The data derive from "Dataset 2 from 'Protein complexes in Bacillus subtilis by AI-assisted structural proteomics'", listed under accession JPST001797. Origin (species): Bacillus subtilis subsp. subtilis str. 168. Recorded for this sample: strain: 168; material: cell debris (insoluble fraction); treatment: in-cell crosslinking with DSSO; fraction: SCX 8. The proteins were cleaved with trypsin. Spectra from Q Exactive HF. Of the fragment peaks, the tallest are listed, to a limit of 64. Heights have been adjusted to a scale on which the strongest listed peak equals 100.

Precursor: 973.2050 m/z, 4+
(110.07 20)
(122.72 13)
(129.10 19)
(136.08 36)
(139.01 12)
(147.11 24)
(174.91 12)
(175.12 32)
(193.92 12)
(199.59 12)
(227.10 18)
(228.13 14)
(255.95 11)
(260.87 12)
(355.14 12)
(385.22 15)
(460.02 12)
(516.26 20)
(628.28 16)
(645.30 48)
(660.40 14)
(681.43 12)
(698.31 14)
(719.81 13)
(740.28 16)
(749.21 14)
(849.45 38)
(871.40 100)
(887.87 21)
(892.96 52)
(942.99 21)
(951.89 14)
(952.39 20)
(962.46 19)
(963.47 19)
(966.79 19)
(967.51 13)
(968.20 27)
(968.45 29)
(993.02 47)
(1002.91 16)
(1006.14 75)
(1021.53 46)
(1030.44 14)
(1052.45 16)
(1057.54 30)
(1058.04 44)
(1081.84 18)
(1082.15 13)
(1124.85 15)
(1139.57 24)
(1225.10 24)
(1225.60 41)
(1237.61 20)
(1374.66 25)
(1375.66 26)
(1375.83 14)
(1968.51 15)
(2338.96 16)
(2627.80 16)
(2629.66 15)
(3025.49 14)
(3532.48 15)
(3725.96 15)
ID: KQQMEPEPPDEEGDYETVSPLIHSEPIISSFSDR selected as M+3, probability 0.90
Modified residues: none; Calculated mass: 3885.7891 Da; Observed mass: 3888.791 Da (M+3 peak)
Explained peaks:
mz,ion
110.07,imm. H
136.08,imm. Y
175.12,y1
227.10,internal EP
385.22,b3
516.26,b4
628.28,b5-17
645.30,b5
698.31,y6
719.81,b12^2
849.45,y15^2
871.40,b7
892.96,y16^2
951.89,b16^2
952.39,b16^2 iso1
968.20,parent-17^4
968.45,b8
993.02,y18^2
1006.14,y27^3
1021.53,y9
1057.54,y19^2
1058.04,y19^2 iso1
1225.10,y22^2
1225.60,y22^2 iso1
1237.61,y11
1374.66,y12
1375.66,y12 iso1